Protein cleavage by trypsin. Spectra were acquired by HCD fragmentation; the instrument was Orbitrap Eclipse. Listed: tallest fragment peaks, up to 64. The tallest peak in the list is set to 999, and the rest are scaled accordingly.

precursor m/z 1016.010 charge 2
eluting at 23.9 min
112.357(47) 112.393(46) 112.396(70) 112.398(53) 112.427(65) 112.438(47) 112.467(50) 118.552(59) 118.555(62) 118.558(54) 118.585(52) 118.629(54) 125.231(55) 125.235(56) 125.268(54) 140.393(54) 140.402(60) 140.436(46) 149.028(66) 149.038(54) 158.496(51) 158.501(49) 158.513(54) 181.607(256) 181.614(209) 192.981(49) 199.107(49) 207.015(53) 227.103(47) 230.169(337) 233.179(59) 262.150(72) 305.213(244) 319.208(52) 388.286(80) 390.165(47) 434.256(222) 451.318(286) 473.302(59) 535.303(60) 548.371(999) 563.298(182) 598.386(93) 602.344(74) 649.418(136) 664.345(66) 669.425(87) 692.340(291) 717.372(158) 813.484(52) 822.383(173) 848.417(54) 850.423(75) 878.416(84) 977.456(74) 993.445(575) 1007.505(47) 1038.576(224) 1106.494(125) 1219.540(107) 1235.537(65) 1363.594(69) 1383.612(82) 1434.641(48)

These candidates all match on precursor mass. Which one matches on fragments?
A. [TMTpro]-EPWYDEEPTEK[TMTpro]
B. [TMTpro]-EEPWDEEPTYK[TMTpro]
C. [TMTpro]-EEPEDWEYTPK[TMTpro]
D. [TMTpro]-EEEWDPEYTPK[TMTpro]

D, [TMTpro]-EEEWDPEYTPK[TMTpro]. The counts of b and y ions that match are 2 for A, 4 for B, 6 for C and 10 for D.

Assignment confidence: secure
Matched peaks: 451.318 -> y1+ +K[TMTpro], 548.371 -> y2+ +P, 649.418 -> y3+ +T, 1038.576 -> y6+ +PEY, 434.256 -> b1+ +[TMTpro]-E, 563.298 -> b2+ +E, 692.340 -> b3+ +E, 878.416 -> b4+ +W, 993.445 -> b5+ +D, 1219.540 -> b7+ +PE, 535.303 -> a2+, 664.345 -> a3+, 850.423 -> a4+, 1007.505 -> precursor-NH3++, 199.107 -> TP internal, 227.103 -> PE internal, 390.165 -> PEY internal, 305.213 -> intact tag